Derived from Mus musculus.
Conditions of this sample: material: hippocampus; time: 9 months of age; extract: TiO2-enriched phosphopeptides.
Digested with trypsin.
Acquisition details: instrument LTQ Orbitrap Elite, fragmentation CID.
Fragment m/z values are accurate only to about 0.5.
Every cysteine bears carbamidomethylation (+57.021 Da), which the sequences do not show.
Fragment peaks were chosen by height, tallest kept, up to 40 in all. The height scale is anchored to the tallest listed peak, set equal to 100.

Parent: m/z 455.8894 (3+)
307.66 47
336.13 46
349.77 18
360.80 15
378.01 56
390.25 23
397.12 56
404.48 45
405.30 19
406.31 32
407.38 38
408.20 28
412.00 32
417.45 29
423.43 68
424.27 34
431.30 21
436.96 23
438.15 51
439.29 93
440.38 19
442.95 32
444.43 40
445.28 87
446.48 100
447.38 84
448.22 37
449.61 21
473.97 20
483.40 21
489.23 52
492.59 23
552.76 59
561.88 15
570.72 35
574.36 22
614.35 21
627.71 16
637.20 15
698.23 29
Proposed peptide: not identified
Measured neutral mass: 1364.646 Da